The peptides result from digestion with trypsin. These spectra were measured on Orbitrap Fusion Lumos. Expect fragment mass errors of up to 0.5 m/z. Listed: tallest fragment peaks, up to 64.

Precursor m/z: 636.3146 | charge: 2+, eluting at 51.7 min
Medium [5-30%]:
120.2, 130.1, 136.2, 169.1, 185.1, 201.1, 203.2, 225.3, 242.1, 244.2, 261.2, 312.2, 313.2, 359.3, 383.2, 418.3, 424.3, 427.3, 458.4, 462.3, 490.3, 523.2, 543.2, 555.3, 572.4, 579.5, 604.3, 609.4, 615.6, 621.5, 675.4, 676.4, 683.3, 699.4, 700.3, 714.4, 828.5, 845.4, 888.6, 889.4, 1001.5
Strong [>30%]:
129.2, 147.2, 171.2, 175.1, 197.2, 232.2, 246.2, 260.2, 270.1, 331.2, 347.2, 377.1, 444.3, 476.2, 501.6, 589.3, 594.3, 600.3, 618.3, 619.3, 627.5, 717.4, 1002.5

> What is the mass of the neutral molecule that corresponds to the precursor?
(m/z − 1.00728) × 2 = 1270.615 Da.

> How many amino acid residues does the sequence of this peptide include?
The peptide has 11 residues.

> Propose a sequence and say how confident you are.
(-17.03)-QISDQQLETAR, almost certain, 99%

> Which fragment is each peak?
476.2 → y4
717.4 → y6
589.3 → y5
347.2 → y3
175.1 → y1
627.5 → precursor-H2O^2
197.2 → a2
246.2 → y2
683.3 → b6
699.4 → y6-H2O
312.2 → b3
225.3 → b2
555.3 → b5
845.4 → y7
359.3 → y6^2
828.5 → y7-NH3
427.3 → b4

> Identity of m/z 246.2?
It is y2 at m/z 246.2: the last 2 residues (AR), charge 1+.

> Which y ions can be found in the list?
y1, y2, y3, y4, y5, y6 and y7.

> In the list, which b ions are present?
b2, b3, b4, b5 and b6.